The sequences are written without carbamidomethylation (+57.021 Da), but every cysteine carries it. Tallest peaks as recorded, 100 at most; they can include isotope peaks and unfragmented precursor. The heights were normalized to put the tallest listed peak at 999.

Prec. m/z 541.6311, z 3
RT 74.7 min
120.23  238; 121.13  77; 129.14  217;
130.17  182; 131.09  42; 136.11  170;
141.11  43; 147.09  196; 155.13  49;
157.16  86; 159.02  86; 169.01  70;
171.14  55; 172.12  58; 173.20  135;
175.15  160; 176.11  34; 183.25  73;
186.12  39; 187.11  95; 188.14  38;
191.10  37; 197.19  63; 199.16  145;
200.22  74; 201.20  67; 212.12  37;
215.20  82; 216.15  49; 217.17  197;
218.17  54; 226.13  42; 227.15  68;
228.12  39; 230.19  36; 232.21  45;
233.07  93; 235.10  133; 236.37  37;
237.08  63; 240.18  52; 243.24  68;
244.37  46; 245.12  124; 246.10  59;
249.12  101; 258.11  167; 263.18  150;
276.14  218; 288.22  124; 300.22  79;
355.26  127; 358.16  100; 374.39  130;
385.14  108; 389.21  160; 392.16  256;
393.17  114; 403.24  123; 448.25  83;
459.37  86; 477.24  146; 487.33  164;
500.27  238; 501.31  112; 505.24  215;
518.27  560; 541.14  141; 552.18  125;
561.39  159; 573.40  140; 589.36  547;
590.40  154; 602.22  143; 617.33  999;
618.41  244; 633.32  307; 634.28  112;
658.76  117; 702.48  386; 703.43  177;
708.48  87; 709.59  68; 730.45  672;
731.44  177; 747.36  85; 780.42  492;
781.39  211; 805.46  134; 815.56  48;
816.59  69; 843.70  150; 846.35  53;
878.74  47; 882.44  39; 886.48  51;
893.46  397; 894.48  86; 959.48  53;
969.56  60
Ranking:
1) RPYTVILFDEIEK [99%]
PTMs: none; Chemical formula: C76H119N17O22; Calculated mass: 1621.8716 Da; Precursor error: -0.1 ppm; Matched intensity: 44%; Backbone bonds with an ion: 7 of 12; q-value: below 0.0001; Taxon: Mycolicibacterium smegmatis; Measured neutral mass: 1621.871 Da
Marked peaks:
a1 or y1-H2O	129.14
immonium Y	136.11
y1	147.09
a2	226.13
b2-NH3	237.08
y2-H2O	258.11
y2	276.14
y3	389.21
b4-H2O or y4-H2O	500.27
y4 or b4	518.27
a5	589.36
b5	617.33
b5 13C	618.41
y5	633.32
y5 13C	634.28
b6	730.45
b6 13C	731.44
y6	780.42
y6 13C	781.39
y7	893.46
y7 13C	894.48

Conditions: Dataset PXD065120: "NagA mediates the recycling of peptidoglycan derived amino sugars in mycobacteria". Organism of origin: Mycolicibacterium smegmatis. Sample details: material: whole cells; medium: Middlebrook 7H9; time: mid-exponential phase (OD600 0.8); genotype: wild type. Proteins were digested with trypsin. Instrument | Orbitrap Fusion. Expect fragment mass errors of up to 0.5 m/z.